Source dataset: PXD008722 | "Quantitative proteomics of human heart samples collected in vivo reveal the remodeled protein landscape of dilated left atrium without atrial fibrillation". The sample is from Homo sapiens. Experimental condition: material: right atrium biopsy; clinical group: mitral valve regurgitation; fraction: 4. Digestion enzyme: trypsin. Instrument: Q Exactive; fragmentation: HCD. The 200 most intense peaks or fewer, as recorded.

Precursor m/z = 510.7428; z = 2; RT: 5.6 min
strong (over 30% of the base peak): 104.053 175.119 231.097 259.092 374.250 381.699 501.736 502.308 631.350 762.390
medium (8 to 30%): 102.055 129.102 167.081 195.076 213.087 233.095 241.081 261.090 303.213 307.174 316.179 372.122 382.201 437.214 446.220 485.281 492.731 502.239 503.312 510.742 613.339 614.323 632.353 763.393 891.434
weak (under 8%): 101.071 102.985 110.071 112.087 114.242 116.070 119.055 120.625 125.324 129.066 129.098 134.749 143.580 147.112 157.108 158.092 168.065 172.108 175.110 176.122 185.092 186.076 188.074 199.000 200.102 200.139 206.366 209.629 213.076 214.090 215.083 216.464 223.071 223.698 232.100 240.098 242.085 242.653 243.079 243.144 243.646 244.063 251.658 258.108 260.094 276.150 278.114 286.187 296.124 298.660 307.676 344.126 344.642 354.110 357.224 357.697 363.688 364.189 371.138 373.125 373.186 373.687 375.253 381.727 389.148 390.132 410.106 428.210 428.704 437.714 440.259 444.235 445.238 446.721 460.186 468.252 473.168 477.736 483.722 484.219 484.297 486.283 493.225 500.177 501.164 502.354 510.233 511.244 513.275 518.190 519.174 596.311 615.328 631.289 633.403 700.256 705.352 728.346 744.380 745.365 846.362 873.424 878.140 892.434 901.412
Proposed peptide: EEMEQAKR
Match confidence: near certain
Lower-ranked matches: none
Formula: C40H69N13O16S
Calculated monoisotopic mass: 1019.4706 Da
Precursor error: +0.4 ppm
Bonds covered: 7 of 7
Fragment assignments: imm. Q (101.071); a1 (102.055); imm. M (104.053); imm. R-NH3 (112.087); y1-H2O (157.108); y1-NH3 (158.092); int QA-CO (172.108); y1 (175.119); y1 iso1 (176.122); int QA (200.102); int AK (200.139); a2 (231.097); a2 iso1 (232.100); int EM-CO (233.095); int EQ-H2O (240.098); b2-H2O (241.081); b2-H2O iso1 (242.085); int EM-H2O (243.079); y4-NH3++ (243.144); y4-NH3++ iso1 (243.646); y4++ (251.658); int EQ (258.108); b2 (259.092); b2 iso1 (260.094); int EM (261.090); y2-NH3 (286.187); y2 (303.213); y5-H2O++ (307.174); y5-H2O++ iso1 (307.676); y5++ (316.179); y3-NH3 (357.224); int MEQ-H2O (371.138); b3-H2O (372.122); b3-H2O iso1 (373.125); y6-NH3++ (373.186); y6-NH3++ iso1 (373.687); y3 (374.250); y3 iso1 (375.253); y6++ (381.699); y6++ iso1 (382.201); int MEQ (389.148); b3 (390.132); y7-H2O++ (437.214); y7-H2O++ iso1 (437.714); y7++ (446.220); y7++ iso1 (446.721); int MEQA (460.186); y4-H2O (484.297); y4-NH3 (485.281); y4-NH3 iso1 (486.283); b4-H2O (501.164); precursor-H2O++ (501.736); precursor-H2O++ iso1 (502.239); y4 (502.308); y4 iso1 (503.312); precursor++ (510.742); precursor++ iso1 (511.244); int EMEQ (518.190); b4 (519.174); y5-H2O (613.339); y5-NH3 (614.323); y5-NH3 iso1 (615.328); y5 (631.350); y5 iso1 (632.353); b6-H2O (700.256); y6-H2O (744.380); y6-NH3 (745.365); y6 (762.390); y6 iso1 (763.393); b7 (846.362); y7-H2O (873.424); y7 (891.434); y7 iso1 (892.434)